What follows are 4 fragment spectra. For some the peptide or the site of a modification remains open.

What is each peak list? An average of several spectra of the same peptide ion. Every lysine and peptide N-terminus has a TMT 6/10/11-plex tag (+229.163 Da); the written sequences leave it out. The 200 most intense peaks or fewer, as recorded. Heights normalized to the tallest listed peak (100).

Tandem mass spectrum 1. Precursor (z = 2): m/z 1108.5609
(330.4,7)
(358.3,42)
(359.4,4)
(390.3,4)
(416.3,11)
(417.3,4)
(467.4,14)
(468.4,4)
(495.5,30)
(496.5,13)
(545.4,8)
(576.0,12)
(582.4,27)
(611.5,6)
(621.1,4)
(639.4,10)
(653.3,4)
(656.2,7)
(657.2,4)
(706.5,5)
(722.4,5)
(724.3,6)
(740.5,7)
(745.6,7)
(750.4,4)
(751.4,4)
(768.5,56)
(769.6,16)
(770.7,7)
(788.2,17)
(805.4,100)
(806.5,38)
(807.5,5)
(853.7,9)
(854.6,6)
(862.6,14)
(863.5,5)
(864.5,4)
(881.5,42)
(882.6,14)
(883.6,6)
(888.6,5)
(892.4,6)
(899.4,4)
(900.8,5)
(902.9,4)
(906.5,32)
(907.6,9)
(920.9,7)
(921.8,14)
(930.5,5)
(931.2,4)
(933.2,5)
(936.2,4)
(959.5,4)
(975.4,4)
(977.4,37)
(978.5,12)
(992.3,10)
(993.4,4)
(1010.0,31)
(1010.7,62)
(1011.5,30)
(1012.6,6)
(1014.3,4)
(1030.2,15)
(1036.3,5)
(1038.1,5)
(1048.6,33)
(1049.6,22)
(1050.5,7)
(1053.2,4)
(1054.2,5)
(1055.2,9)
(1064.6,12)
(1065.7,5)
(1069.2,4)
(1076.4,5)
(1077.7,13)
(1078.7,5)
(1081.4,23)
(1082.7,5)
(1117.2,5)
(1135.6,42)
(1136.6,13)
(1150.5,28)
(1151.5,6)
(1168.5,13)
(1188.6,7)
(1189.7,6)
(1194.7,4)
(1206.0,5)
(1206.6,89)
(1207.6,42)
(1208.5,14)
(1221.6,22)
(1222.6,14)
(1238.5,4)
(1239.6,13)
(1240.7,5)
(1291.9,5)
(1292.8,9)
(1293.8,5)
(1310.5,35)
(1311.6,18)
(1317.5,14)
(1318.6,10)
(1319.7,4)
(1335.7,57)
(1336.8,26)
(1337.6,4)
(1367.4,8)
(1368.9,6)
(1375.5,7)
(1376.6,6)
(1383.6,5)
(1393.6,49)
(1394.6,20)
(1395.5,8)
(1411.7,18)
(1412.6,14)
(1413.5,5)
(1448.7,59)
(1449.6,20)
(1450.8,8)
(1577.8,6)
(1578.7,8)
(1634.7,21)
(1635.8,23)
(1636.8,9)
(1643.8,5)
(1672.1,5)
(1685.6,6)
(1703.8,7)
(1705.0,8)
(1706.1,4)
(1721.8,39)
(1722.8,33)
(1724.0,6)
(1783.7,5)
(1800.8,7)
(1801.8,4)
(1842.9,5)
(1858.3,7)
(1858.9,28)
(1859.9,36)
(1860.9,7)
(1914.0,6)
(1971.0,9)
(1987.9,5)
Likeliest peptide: QHSGEIEASAATPYELQR (prob. 99%)
Modified residues: only the fixed ones | Calculated monoisotopic mass: 2215.1072 Da | Intensity explained: 73%
Ion assignments:
  330.4 a1
  358.3 b1
  359.4 b1 iso1
  416.3 y3
  417.3 y3 iso1
  467.4 a2
  495.5 b2
  496.5 b2 iso1
  545.4 y4
  582.4 b3
  611.5 a4
  639.4 b4
  740.5 a5
  750.4 b5-H2O
  751.4 b5-NH3
  768.5 b5
  769.6 b5 iso1
  805.4 y6
  806.5 y6 iso1
  881.5 b6
  882.6 b6 iso1
  888.6 y7-H2O
  906.5 y7
  907.6 y7 iso1
  959.5 y8-H2O
  977.4 y8
  978.5 y8 iso1
  1010.7 b7
  1011.5 b7 iso1
  1048.6 y9
  1049.6 y9 iso1
  1064.6 b8-NH3
  1065.7 b8-NH3 iso1
  1081.4 b8
  1135.6 y10
  1136.6 y10 iso1
  1150.5 b9-H2O
  1168.5 b9
  1188.6 y11-H2O
  1206.6 y11
  1207.6 y11 iso1
  1221.6 b10-H2O
  1239.6 b10
  1240.7 b10 iso1
  1292.8 b11-H2O
  1293.8 b11-H2O iso1
  1310.5 b11
  1311.6 b11 iso1
  1335.7 y12
  1336.8 y12 iso1
  1393.6 b12-H2O
  1394.6 b12-H2O iso1
  1411.7 b12
  1412.6 b12 iso1
  1448.7 y13
  1449.6 y13 iso1
  1577.8 y14
  1634.7 y15
  1635.8 y15 iso1
  1643.8 a14
  1703.8 y16-H2O
  1721.8 y16
  1722.8 y16 iso1
  1800.8 b15
  1801.8 b15 iso1
  1858.9 y17
  1859.9 y17 iso1
  1914.0 b16

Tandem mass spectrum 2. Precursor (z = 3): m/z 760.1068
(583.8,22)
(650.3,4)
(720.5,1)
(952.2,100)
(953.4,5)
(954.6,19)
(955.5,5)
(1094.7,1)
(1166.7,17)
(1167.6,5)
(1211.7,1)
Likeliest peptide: ALLQDIAIVTGAEYQSK (prob. 60%); or something else (prob. 40%)
Ion assignments:
  583.8 b9++
  952.2 b16++
  954.6 y6 or b7
  1166.7 b9
  1167.6 b9 iso1
  1211.7 y9

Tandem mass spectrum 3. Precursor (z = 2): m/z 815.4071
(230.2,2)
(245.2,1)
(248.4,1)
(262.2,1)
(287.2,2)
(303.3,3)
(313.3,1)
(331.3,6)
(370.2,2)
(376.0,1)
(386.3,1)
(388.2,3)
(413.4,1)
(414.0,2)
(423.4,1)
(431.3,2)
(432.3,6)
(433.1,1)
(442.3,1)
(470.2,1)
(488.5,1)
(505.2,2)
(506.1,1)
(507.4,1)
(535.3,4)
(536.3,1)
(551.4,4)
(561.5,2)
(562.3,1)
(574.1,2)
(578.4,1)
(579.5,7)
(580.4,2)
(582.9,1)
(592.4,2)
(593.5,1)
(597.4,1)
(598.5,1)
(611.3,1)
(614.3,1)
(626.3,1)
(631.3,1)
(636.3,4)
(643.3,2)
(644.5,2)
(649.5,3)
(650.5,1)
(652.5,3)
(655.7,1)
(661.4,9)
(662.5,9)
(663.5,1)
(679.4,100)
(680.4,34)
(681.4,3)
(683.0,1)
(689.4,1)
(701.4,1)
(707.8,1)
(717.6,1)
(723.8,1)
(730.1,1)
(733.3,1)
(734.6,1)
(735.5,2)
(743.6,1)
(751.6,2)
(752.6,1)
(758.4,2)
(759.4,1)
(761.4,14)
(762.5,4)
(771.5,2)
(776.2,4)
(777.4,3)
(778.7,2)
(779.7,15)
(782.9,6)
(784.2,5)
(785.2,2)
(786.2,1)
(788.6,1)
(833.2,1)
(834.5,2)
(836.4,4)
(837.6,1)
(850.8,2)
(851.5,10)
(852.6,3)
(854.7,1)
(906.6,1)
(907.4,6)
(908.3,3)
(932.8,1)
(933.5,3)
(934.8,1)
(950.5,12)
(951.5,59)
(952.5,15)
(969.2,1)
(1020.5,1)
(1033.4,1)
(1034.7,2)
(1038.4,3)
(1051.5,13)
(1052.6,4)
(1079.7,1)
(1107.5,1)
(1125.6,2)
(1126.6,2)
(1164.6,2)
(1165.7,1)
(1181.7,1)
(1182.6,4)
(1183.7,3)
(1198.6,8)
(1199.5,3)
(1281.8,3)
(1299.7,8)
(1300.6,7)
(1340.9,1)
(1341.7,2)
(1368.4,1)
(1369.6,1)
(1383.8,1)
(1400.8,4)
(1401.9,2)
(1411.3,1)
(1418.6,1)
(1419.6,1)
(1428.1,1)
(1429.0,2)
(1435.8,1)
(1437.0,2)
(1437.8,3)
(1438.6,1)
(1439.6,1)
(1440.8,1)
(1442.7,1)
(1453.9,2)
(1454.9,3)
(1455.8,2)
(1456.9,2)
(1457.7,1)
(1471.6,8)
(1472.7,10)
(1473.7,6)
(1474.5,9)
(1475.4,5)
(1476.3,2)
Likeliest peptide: TTFTVGDSSGWSR (prob. 99%)
Modified residues: only the fixed ones | Calculated monoisotopic mass: 1628.7997 Da | Intensity explained: 56%
Ion assignments:
  303.3 a1
  331.3 b1
  431.3 y3-NH3
  432.3 b2
  433.1 b2 iso1
  551.4 a3
  561.5 b3-H2O
  562.3 b3-H2O iso1
  579.5 b3
  580.4 b3 iso1
  652.5 a4
  661.4 y6-H2O
  662.5 b4-H2O
  663.5 b4-H2O iso1
  679.4 y6
  761.4 b5-H2O
  836.4 b6
  851.5 y8
  852.6 y8 iso1
  950.5 y9
  951.5 b7
  952.5 b7 iso1
  1051.5 y10
  1052.6 y10 iso1
  1125.6 b9
  1126.6 b9 iso1
  1164.6 b10-H2O
  1165.7 b10-H2O iso1
  1182.6 b10
  1183.7 b10 iso1
  1198.6 y11
  1199.5 y11 iso1
  1299.7 y12
  1300.6 y12 iso1
  1437.8 b12-H2O

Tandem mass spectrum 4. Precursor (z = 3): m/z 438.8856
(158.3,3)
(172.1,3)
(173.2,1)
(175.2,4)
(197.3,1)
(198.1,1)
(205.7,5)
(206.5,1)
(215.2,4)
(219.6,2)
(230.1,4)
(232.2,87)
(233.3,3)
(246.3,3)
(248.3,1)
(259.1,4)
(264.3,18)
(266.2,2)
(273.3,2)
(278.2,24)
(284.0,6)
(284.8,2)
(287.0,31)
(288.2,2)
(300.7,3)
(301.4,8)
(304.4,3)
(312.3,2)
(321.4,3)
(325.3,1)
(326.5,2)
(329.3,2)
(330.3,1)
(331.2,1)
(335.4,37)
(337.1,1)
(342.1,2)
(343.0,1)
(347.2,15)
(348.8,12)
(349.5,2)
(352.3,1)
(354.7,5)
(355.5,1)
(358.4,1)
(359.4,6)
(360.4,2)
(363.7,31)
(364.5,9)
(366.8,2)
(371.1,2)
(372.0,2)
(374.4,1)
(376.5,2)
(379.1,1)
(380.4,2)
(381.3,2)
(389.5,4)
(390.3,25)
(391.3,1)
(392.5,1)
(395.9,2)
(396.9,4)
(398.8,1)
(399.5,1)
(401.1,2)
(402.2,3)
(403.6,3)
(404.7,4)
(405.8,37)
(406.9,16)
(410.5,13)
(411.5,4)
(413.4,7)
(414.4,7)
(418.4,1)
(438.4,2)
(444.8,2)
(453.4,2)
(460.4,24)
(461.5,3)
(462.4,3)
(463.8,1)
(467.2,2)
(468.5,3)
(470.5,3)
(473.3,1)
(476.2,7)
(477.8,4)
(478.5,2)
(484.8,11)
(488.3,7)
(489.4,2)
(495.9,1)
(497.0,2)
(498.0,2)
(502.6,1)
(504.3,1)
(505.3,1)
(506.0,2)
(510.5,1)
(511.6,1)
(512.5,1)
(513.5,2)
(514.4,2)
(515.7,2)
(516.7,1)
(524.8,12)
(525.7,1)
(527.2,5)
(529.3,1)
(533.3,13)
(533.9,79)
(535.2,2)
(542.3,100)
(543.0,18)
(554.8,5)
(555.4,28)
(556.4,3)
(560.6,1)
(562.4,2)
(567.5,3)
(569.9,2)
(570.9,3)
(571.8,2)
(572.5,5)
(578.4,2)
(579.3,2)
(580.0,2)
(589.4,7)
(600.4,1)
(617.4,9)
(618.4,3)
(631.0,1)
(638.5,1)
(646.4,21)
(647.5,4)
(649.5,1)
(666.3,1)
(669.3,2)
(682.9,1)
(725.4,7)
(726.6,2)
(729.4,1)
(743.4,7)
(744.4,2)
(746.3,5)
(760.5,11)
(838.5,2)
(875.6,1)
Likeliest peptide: GMHNGELDGR (prob. 99%)
Modified residues: only the fixed ones | Calculated monoisotopic mass: 1313.6349 Da | Intensity explained: 45%
Ion assignments:
  175.2 y1
  215.2 y2-NH3
  232.2 y2
  278.2 b3++
  335.4 b4++
  347.2 y3
  363.7 b5++
  390.3 a2
  460.4 y4
  461.5 y4 iso1
  484.8 b7++
  533.3 b8-H2O++
  542.3 b8++
  555.4 b3
  556.4 b3 iso1
  589.4 y5
  646.4 y6
  647.5 y6 iso1
  669.3 b4
  760.5 y7

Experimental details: The biological source of the sample is Zea mays. The spectra were recorded with CID fragmentation. Fragments were measured at unit resolution, so match them within 0.5 m/z.